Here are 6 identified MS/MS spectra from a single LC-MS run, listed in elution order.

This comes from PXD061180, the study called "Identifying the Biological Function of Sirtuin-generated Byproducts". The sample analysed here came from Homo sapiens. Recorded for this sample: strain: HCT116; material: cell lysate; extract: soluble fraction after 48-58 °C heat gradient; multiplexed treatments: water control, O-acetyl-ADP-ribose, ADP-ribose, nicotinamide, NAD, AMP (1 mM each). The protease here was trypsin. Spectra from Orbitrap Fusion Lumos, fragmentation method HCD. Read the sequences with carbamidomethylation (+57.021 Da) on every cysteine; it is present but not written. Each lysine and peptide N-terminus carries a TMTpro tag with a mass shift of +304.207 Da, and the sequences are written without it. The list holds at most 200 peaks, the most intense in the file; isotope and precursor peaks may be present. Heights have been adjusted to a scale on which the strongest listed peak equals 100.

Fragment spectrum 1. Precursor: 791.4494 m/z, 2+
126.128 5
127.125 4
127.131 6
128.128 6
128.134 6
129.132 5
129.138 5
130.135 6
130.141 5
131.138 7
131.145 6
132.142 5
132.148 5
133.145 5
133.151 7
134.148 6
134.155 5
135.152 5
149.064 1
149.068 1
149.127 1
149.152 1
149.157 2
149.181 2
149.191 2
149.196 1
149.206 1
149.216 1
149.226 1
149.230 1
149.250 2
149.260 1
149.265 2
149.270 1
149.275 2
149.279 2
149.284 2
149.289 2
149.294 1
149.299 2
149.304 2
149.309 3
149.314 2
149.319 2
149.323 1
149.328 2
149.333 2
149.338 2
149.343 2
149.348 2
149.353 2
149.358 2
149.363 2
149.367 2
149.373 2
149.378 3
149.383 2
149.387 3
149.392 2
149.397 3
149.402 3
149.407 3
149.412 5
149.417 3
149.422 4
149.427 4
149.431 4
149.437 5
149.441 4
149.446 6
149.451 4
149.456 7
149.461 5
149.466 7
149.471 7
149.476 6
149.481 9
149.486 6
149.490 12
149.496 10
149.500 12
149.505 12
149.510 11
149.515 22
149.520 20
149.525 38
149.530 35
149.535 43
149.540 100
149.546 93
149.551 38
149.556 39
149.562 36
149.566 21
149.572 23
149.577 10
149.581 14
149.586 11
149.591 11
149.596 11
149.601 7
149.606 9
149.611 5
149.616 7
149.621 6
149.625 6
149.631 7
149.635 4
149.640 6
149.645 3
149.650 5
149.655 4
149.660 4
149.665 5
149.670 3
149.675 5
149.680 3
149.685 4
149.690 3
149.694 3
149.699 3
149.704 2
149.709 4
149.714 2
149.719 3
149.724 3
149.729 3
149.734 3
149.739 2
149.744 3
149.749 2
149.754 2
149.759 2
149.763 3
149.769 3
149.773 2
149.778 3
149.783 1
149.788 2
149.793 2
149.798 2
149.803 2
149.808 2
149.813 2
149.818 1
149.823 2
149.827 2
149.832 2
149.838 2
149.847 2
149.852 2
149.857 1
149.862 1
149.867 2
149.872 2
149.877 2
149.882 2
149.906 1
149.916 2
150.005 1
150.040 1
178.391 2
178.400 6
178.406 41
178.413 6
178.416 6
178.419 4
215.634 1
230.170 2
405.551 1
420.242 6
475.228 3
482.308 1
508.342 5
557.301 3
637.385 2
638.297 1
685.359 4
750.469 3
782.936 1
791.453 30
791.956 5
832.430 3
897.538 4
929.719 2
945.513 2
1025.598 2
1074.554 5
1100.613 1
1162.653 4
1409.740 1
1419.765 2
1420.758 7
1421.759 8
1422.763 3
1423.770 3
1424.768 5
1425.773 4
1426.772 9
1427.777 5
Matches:
  DHQFLEGK - probable
Modified residues: only the fixed ones | Error: +2.2 ppm | Order not shown by the fragments: G7-K8
Fragment annotation: p++ 791.453 | tag reporter 131.138 | tag reporter 133.151 | tag reporter 128.128 | tag reporter 128.134 | tag reporter 131.145 | b1 420.242 | tag reporter 130.135 | tag reporter 134.148 | tag reporter 127.131 | tag reporter 129.138 | tag reporter 133.145 | y2 508.342 | tag reporter 135.152 | tag reporter 134.155 | tag reporter 132.142 | tag reporter 129.132 | p++ isotope 791.956 | tag reporter 132.148 | tag reporter 130.141 | tag reporter 126.128 | b6 1074.554 | tag reporter 127.125 | b3 685.359 | y7 1162.653 | y5 897.538 | b4 832.430 | y4 750.469 | b2 557.301 | b5 945.513 | y6 1025.598 | y3 637.385 | p-NH3++ 782.936

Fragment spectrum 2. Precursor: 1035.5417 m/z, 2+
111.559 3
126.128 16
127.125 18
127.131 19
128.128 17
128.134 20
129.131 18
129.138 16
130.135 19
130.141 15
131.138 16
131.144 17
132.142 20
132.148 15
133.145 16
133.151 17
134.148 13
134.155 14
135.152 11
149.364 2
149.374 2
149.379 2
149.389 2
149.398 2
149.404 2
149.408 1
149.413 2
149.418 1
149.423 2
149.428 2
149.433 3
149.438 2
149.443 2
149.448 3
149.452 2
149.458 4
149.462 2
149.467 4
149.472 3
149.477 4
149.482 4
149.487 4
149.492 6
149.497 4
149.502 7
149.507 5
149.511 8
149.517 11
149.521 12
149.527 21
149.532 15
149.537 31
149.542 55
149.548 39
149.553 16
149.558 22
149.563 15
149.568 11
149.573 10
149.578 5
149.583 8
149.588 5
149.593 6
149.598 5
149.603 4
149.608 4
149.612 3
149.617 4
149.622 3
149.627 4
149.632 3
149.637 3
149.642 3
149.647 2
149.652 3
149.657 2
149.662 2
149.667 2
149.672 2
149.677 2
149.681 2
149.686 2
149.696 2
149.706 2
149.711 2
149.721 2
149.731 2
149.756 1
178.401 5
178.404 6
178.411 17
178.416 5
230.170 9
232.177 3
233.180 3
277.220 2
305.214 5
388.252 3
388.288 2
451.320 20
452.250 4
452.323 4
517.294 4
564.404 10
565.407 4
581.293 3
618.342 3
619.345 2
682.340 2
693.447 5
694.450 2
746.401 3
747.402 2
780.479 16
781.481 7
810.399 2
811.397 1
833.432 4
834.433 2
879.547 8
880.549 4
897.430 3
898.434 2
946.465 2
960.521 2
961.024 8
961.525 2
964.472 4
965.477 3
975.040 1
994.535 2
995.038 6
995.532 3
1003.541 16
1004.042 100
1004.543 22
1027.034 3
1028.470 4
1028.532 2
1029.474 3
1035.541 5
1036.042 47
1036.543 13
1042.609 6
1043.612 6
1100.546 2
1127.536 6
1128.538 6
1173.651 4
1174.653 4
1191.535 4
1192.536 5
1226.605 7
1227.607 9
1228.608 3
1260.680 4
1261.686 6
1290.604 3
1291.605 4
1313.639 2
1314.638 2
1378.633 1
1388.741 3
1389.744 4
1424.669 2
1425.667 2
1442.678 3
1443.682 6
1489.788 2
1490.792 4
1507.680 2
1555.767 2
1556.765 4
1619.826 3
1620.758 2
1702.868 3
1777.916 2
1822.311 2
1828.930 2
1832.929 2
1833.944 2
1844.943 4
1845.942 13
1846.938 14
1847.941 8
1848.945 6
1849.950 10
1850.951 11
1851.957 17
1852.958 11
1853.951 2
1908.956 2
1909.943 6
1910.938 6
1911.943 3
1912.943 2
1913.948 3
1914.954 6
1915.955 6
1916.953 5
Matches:
  M[Oxidation]ETQSMYVSELK - probable
Modified residues: oxidation on M1 | Error: +0.9 ppm | Order not shown by the fragments: none
Fragment annotation: tag reporter 132.142 | tag reporter 128.134 | y1 451.320 | tag reporter 127.131 | tag reporter 130.135 | tag reporter 129.131 | tag reporter 127.125 | tag reporter 131.144 | tag reporter 133.151 | tag reporter 128.128 | tag reporter 133.145 | tag reporter 126.128 | tag reporter 129.138 | p-CH4SO++ 1003.541 | y4 780.479 | tag reporter 131.138 | tag reporter 130.141 | tag reporter 132.148 | tag reporter 134.155 | tag reporter 134.148 | tag reporter 135.152 | y2 564.404 | b8-CH4SO isotope 1227.607 | y5 879.547 | y4 isotope 781.481 | b8-CH4SO 1226.605 | y6 isotope 1043.612 | y6 1042.609 | b7-CH4SO isotope 1128.538 | b7-CH4SO 1127.536 | tag ion 305.214 | p++ 1035.541 | b7 isotope 1192.536 | y3 693.447 | b11-CH4SO isotope 1556.765 | y5 isotope 880.549 | y2 isotope 565.407 | y1 isotope 452.323 | b6-CH4SO 964.472 | b8 isotope 1291.605 | y8 1260.680 | y7 isotope 1174.653 | b1 452.250 | y9 isotope 1389.744 | b7 1191.535 | b2-CH4SO 517.294 | b5-CH4SO 833.432 | b6 1028.470 | y7 1173.651 | b8 1290.604 | b4-CH4SO 746.401 | b6-CH4SO isotope 965.477 | b2 581.293 | p-NH3++ 1027.034 | b3-CH4SO 618.342 | b10-CH4SO 1442.678 | b6 isotope 1029.474 | b5 897.430 | b8-CH4SO 2nd isotope 1228.608 | y9 1388.741 | b11-CH4SO 1555.767 | b5-CH4SO isotope 834.433 | b9-CH4SO isotope 1314.638 | y3 isotope 694.450 | b4-CH4SO isotope 747.402 | b9-CH4SO 1313.639 | b4 810.399 | y10 1489.788 | b5 isotope 898.434 | b3 682.340 | b3-CH4SO isotope 619.345 | b4 isotope 811.397

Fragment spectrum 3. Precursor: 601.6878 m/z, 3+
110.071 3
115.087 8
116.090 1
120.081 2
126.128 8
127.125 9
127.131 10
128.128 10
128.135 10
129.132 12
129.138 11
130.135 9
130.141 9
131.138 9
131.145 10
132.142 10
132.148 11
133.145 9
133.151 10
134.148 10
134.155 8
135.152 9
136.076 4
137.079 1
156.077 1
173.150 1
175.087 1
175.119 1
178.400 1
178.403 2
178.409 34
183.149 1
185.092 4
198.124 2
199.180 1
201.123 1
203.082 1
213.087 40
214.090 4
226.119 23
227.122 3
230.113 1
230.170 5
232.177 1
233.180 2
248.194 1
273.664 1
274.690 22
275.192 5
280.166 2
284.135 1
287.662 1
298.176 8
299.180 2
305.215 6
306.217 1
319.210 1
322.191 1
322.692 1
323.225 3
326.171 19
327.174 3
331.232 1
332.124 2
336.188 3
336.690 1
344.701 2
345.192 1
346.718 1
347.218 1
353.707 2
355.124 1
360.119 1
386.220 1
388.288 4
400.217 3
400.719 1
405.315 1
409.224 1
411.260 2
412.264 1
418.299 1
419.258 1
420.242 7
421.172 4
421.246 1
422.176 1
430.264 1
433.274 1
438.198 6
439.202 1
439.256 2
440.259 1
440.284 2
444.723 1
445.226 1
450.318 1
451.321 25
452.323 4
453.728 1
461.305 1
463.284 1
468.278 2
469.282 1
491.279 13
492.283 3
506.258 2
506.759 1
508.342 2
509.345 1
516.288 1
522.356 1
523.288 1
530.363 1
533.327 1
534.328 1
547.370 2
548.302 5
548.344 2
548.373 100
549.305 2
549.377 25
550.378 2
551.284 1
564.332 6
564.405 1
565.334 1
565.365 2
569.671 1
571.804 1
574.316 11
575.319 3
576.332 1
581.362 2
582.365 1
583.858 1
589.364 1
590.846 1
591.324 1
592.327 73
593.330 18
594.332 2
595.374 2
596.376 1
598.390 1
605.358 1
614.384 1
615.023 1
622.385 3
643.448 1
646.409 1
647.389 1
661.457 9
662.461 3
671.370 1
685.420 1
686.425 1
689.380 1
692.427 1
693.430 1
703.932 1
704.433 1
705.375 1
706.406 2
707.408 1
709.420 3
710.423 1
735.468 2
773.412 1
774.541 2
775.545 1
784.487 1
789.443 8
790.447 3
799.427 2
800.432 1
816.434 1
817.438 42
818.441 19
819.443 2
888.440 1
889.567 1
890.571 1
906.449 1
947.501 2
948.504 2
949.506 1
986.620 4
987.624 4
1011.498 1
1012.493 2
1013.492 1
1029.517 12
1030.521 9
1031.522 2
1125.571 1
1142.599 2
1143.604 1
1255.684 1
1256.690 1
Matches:
  DATPQPDILPK - confident
Modified residues: only the fixed ones | Error: -1.1 ppm | Order not shown by the fragments: none
Fragment annotation: y2 548.373 | b3 592.327 | b5 817.438 | PD internal 213.087 | y2 isotope 549.377 | y1 451.321 | PQ internal 226.119 | y2++ 274.690 | PDI internal 326.171 | b5 isotope 818.441 | b3 isotope 593.330 | b2 491.279 | tag reporter 129.132 | b7 1029.517 | tag reporter 129.138 | tag reporter 132.148 | b3-H2O 574.316 | tag reporter 132.142 | tag reporter 131.145 | tag reporter 127.131 | tag reporter 128.135 | tag reporter 133.151 | tag reporter 128.128 | tag reporter 134.148 | tag reporter 133.145 | tag reporter 130.135 | tag reporter 127.125 | tag reporter 130.141 | tag reporter 131.138 | tag reporter 135.152 | y3 661.457 | b7 isotope 1030.521 | tag reporter 134.155 | tag reporter 126.128 | a5 789.443 | b1 420.242 | PQPD internal 438.198 | tag ion 305.215 | a3 564.332 | y2++ isotope 275.192 | PD internal isotope 214.090 | y6 986.620 | y1 isotope 452.323 | PD-CO internal 185.092 | y6 isotope 987.624 | a5 isotope 790.447 | y3 isotope 662.461 | b3-H2O isotope 575.319 | b2 isotope 492.283 | PDI internal isotope 327.174 | PQ internal isotope 227.122 | b7-NH3 1012.493 | b5 2nd isotope 819.443 | y2 2nd isotope 550.378 | PQ-CO internal 198.124 | b5-H2O 799.427 | b3 2nd isotope 594.332 | y4 774.541 | b8 1142.599 | PDIL internal 439.256 | b7 2nd isotope 1031.522 | b8 isotope 1143.604 | a3 isotope 565.334 | b4-H2O 671.370 | y3++ 331.232 | a2 463.284 | y4 isotope 775.545 | b1 isotope 421.246 | PQPD internal isotope 439.202 | b7-NH3 isotope 1013.492 | b4 689.380 | y5 889.567 | y2-H2O 530.363 | b8-NH3 1125.571 | y5 isotope 890.571 | b9 1255.684 | b5-H2O isotope 800.432 | b9 isotope 1256.690 | PQPDI internal 551.284 | b7-H2O 1011.498 | PDIL internal isotope 440.259 | tag ion isotope 306.217 | y3-H2O 643.448

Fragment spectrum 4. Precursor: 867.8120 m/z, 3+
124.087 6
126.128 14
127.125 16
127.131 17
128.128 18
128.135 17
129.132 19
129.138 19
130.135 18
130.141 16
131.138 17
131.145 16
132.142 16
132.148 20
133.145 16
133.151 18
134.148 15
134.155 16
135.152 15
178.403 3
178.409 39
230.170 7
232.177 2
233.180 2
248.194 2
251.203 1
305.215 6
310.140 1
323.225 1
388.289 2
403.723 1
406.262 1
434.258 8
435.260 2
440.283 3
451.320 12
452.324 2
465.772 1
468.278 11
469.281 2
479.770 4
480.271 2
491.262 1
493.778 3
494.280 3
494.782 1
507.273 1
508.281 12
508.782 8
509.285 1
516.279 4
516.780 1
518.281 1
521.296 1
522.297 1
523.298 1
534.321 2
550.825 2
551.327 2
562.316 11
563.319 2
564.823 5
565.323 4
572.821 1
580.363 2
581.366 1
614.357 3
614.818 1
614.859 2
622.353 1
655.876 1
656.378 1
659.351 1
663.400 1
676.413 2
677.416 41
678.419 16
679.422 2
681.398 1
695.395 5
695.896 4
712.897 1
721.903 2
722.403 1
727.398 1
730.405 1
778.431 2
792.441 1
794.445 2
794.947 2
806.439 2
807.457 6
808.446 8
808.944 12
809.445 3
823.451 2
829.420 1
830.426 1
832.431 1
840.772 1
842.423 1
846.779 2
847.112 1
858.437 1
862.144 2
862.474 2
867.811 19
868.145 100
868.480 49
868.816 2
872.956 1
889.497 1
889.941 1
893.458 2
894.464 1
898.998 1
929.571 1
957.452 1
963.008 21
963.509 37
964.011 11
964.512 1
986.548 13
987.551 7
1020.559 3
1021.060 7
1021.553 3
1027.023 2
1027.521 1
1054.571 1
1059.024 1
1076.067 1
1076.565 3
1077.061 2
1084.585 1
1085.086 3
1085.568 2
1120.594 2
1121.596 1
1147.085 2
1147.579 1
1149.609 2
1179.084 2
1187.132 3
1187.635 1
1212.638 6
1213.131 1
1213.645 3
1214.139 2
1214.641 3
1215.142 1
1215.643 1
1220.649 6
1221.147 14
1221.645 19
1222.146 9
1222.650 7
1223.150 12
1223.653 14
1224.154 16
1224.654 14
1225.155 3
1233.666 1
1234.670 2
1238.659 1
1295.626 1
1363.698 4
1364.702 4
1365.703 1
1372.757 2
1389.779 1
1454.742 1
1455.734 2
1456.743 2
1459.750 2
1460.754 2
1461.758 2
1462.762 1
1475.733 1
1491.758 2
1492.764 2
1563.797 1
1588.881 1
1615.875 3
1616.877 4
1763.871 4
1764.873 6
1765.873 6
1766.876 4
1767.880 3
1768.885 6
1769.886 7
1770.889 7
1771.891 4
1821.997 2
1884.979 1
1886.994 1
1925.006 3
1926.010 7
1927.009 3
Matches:
  EQPFSQVLRPEPPDPEK - confident
Modified residues: only the fixed ones | Error: +1.8 ppm | Order not shown by the fragments: P3-F4, S5-V7, L8-R9, P10-E11
Fragment annotation: y3 677.416 | y14-NH3++ 963.509 | b14++ 963.008 | tag reporter 132.148 | p+++ 867.811 | tag reporter 129.138 | tag reporter 129.132 | tag reporter 130.135 | tag reporter 128.128 | tag reporter 133.151 | tag reporter 128.135 | tag reporter 127.131 | tag reporter 131.138 | tag reporter 131.145 | tag reporter 130.141 | tag reporter 133.145 | tag reporter 134.155 | tag reporter 127.125 | y3 isotope 678.419 | tag reporter 132.142 | tag reporter 134.148 | tag reporter 135.152 | tag reporter 126.128 | y6 986.548 | b11++ isotope 808.944 | y1 451.320 | y14-NH3++ isotope 964.011 | b2 562.316 | b1 434.258 | b11++ 808.446 | y15++ isotope 1021.060 | y6 isotope 987.551 | b14 isotope 1926.010 | tag ion 305.215 | y8 1212.638 | b9++ 695.395 | b9++ isotope 695.896 | b11 isotope 1616.877 | y6++ isotope 494.280 | y6++ 493.778 | b11++ 2nd isotope 809.445 | y15++ 1020.559 | b14 1925.006 | y16++ isotope 1085.086 | y8 isotope 1213.645 | y15++ 2nd isotope 1021.553 | b11 1615.875 | b14 2nd isotope 1927.009 | b16++ isotope 1076.565 | y8 2nd isotope 1214.641 | b4 806.439 | b2 isotope 563.319 | p-NH3+++ 862.144 | y1 isotope 452.324 | b7 1120.594 | y2 580.363 | y3 2nd isotope 679.422 | a2 534.321 | p-NH3+++ isotope 862.474 | b16++ 2nd isotope 1077.061 | b9-NH3 1372.757 | b1 isotope 435.260 | y5 889.497 | a1 406.262 | y16++ 1084.585 | y8 3rd isotope 1215.643 | y2 isotope 581.366 | y4 792.441 | b9 1389.779 | b16++ 1076.067 | PPD internal 310.140 | y14-NH3++ 2nd isotope 964.512 | b7 isotope 1121.596 | y6++ 2nd isotope 494.782

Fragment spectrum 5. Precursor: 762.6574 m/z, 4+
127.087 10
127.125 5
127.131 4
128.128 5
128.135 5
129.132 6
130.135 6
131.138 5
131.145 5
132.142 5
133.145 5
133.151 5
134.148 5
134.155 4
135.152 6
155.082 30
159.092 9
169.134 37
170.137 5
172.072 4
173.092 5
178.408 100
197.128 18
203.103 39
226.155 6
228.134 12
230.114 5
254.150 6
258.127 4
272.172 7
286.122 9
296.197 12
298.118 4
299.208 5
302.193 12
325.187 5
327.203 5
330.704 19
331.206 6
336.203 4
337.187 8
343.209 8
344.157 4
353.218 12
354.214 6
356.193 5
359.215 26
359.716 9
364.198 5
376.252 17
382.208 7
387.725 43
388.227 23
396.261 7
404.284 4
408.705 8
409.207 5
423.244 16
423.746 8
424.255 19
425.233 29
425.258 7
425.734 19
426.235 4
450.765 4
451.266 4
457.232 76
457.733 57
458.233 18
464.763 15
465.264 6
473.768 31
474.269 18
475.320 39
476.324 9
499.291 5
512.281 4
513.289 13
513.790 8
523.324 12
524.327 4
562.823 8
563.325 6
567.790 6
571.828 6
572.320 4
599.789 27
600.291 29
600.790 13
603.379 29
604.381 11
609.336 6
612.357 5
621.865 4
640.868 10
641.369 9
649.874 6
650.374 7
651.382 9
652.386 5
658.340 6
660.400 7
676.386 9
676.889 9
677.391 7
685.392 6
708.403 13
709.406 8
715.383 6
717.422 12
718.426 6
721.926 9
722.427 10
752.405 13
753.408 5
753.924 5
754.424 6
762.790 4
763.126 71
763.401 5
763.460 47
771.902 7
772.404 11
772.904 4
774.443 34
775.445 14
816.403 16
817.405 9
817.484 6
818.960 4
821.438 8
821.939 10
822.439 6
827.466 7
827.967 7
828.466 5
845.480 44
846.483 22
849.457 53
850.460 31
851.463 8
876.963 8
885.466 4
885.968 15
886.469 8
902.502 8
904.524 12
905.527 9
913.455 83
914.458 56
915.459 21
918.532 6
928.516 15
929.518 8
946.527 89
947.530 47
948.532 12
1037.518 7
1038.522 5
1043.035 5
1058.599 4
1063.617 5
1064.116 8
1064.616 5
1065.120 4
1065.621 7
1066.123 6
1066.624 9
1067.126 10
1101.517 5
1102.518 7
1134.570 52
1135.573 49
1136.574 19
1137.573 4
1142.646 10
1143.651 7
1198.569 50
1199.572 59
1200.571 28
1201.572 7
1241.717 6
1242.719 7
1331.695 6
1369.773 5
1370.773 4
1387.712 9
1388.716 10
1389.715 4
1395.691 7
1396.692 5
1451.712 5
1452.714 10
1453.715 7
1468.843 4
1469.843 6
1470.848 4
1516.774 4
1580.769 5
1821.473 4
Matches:
  AVQGGGATPVVGAVQGPVPGMPPM[Oxidation]TQAPR - confident
Modified residues: oxidation on M24 | Error: -0.4 ppm | Order not shown by the fragments: P9-V10, G12-A13, G16-V18, G20-M21, P23-M24, T25-Q26, P28-R29
Fragment annotation: b8 946.527 | y8 913.455 | y8++ 457.232 | y11 isotope 1199.572 | y8++ isotope 457.733 | y8 isotope 914.458 | y8-CH4SO 849.457 | y11-CH4SO 1134.570 | y11 1198.569 | y11-CH4SO isotope 1135.573 | b8 isotope 947.530 | b7 845.480 | b2 475.320 | b6 774.443 | y8-CH4SO isotope 850.460 | y11++ isotope 600.291 | b3 603.379 | y8-CH4SO++ 425.233 | y11 2nd isotope 1200.571 | y11++ 599.789 | b7 isotope 846.483 | y8 2nd isotope 915.459 | PVVGA internal 424.255 | y11-CH4SO 2nd isotope 1136.574 | y8-CH4SO++ isotope 425.734 | y8++ 2nd isotope 458.233 | b1 376.252 | y7 816.403 | b8-H2O 928.516 | b6 isotope 775.445 | y7-CH4SO 752.405 | y11++ 2nd isotope 600.790 | VGA internal 228.134 | PVVG internal 353.218 | b5 717.422 | PVVGAV internal 523.324 | b8 2nd isotope 948.532 | PVV internal 296.197 | b3 isotope 604.381 | b10 1142.646 | y14-CH4SO isotope 1388.716 | b2 isotope 476.324 | y7 isotope 817.405 | PGM internal 286.122 | y14-CH4SO 1387.712 | y7++ 408.705 | b8-H2O isotope 929.518 | y8-CH4SO 2nd isotope 851.463 | y3 343.209 | b10 isotope 1143.651 | VQGP internal 382.208 | y10-CH4SO 1037.518 | y11 3rd isotope 1201.572 | b7-H2O 827.466 | y2 272.172 | b4 660.400 | b11 isotope 1242.719 | PVVGA internal isotope 425.258 | tag reporter 129.132 | a7 817.484 | GPV internal 254.150 | b14 isotope 1469.843 | a8 918.532 | y11-CH4SO++ 567.790 | b11 1241.717 | tag reporter 135.152 | b5 isotope 718.426 | tag reporter 130.135 | y7++ isotope 409.207 | y10-CH4SO isotope 1038.522 | GAT internal 230.114 | tag reporter 128.135 | VVGA internal 327.203 | tag reporter 132.142 | y14 1451.712 | y10 1101.517 | y21-NH3++ 1043.035 | tag reporter 133.145 | tag reporter 128.128 | b13 1369.773 | tag reporter 127.125 | tag reporter 131.138 | tag reporter 134.148 | y7-CH4SO isotope 753.408 | GAVQ internal 356.193 | tag reporter 133.151 | b7-H2O isotope 828.466 | tag reporter 131.145 | b14 2nd isotope 1470.848 | b14 1468.843 | GGG internal 172.072 | y14-CH4SO 2nd isotope 1389.715 | tag reporter 127.131 | y8-CH4SO++ 2nd isotope 426.235 | y5 572.320 | b13 isotope 1370.773 | PVVGAV internal isotope 524.327 | tag reporter 134.155 | y11-CH4SO 3rd isotope 1137.573

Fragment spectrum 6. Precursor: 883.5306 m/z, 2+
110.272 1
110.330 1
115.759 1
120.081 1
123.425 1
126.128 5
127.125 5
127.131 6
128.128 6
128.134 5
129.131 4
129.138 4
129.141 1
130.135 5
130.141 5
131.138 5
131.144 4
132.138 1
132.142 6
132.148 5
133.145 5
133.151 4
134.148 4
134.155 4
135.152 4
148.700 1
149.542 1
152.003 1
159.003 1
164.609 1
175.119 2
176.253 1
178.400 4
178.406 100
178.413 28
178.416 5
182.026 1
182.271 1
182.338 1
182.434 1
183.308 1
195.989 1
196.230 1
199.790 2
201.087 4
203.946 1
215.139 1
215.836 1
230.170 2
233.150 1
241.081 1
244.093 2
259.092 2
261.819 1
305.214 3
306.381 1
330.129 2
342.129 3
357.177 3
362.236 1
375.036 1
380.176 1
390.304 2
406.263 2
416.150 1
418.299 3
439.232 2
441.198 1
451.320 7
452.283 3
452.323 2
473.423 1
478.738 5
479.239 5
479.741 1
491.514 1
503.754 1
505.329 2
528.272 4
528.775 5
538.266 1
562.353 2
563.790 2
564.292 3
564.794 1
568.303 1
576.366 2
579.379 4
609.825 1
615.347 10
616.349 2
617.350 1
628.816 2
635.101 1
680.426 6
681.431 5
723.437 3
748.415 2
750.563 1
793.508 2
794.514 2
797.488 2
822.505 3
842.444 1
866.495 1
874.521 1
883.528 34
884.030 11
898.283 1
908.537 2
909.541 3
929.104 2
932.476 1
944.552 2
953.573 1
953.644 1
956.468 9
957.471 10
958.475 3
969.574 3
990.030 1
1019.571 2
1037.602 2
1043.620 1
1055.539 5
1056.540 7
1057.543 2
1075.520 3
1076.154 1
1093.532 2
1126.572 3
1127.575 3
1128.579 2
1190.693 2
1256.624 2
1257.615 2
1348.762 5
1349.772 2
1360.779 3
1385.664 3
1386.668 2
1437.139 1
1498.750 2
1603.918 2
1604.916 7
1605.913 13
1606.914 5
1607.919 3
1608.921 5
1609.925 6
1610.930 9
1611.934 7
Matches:
  LSAFVFPGELLLR - probable
Modified residues: only the fixed ones | Error: +0.2 ppm | Order not shown by the fragments: P7-L12
Fragment annotation: p++ 883.528 | p++ isotope 884.030 | tag reporter 132.142 | tag reporter 128.128 | tag reporter 127.131 | tag reporter 130.135 | tag reporter 128.134 | tag reporter 126.128 | tag reporter 131.138 | tag reporter 132.148 | tag reporter 127.125 | y12 1348.762 | tag reporter 133.145 | tag reporter 130.141 | tag reporter 134.155 | tag reporter 129.138 | tag reporter 131.144 | tag reporter 133.151 | tag reporter 134.148 | tag reporter 135.152 | tag reporter 129.131 | tag ion 305.214 | b1 418.299 | b6 969.574 | b5 822.505 | b4 723.437 | b2 505.329 | y1 175.119 | y10 1190.693 | a1 390.304 | b3 576.366 | a5 794.514 | y8 944.552 | y12 isotope 1349.772 | y7 797.488 | p-H2O++ 874.521 | y9 1043.620 | F immonium 120.081 | tag reporter 129.141 | tag reporter 132.138